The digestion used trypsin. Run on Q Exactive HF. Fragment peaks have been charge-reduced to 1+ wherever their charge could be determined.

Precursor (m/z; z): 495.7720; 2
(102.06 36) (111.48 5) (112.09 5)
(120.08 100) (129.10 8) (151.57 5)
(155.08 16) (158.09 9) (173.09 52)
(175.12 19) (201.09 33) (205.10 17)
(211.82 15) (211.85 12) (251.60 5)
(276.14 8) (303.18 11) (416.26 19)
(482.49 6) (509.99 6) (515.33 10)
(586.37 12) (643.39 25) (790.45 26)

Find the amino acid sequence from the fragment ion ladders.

The precursor at m/z 495.7720, charge 2+, has a neutral mass of 989.529 Da.

From a start of water plus a proton (19.018), the y ions read from the C-terminal end:
y1 175.12: +156.10 = R
y? 303.18: +128.06 = a gap that could be Q, or A + G
y? 416.26: +113.08 = L/I
y? 515.33: +99.07 = V
y? 586.37: +71.04 = A
y? 643.39: +57.02 = G
y? 790.45: +147.06 = F
Subtract the last y ion from the whole peptide (MH+): 200.09 = a gap that could be A + E

Together the steps give [200.09 Da]FGAVL[128.06 Da]R, with each open stretch written as its mass. Each L may be isoleucine.

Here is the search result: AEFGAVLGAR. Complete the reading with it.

200.09: AE, 200.080 by calculation
128.06: GA, 128.059 by calculation
Its calculated mass is 989.529 Da, and the precursor gives 989.529.

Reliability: 0.99
Interpreted peaks: {"102.06": "E immonium", "112.09": "R-NH3 immonium", "120.08": "F immonium", "158.09": "y1-NH3", "173.09": "a2", "175.12": "y1", "201.09": "b2", "205.10": "int. FG", "276.14": "int. FGA", "303.18": "y3", "416.26": "y4", "515.33": "y5", "586.37": "y6", "643.39": "y7", "790.45": "y8"}